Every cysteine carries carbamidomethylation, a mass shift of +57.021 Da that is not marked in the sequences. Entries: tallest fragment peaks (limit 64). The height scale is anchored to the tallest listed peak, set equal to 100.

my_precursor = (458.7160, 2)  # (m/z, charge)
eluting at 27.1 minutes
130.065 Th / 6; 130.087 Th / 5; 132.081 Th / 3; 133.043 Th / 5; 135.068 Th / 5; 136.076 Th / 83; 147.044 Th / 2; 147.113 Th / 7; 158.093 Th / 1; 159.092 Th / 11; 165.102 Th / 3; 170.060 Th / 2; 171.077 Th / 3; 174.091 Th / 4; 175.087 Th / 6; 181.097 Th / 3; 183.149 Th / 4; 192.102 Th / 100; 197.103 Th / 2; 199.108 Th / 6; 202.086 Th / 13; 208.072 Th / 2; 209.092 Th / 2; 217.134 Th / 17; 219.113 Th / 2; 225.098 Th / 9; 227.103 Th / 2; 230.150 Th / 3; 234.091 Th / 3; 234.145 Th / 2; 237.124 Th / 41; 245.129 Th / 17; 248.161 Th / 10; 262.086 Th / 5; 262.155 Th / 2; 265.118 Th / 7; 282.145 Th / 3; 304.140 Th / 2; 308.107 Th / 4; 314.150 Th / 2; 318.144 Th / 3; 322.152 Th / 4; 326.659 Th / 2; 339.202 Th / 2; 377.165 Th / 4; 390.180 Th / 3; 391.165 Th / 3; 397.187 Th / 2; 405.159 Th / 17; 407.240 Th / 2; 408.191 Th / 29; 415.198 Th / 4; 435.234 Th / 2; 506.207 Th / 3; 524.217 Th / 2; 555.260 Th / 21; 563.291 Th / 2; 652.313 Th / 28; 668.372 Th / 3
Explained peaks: y1-NH3 = 130.087, imm C(cam) = 133.043, imm Y = 136.076, y1 = 147.113, internal TP-H2O = 181.097, internal TP = 199.108, internal PF-CO = 217.134, y2-H2O = 230.150, internal CT-CO = 234.091, a2 = 237.124, internal PF = 245.129, y2 = 248.161, internal CT = 262.086, b2 = 265.118, internal FC = 308.107, y5-NH3²⁺ = 318.144, y5²⁺ = 326.659, y3-H2O = 390.180, y3-NH3 = 391.165, internal PFC = 405.159, y3 = 408.191, internal TPFC = 506.207, y4 = 555.260, y5 = 652.313
Proposed peptides:
1. YTPFCTK (confidence 99%)
Modifications: only the fixed ones | Formula: C42H61N9O12S | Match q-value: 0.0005 | Source protein: Complement component 4 binding protein alpha (C4BPA, A0A3Q2HVB6) | Protein positions: 222-228 | Organism: Equus caballus | Measured neutral mass: 915.417 Da | Order not shown by the fragments: Y1-T2

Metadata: Biological source: Equus caballus. Peptides were produced with trypsin as the protease. Instrument used: Q Exactive.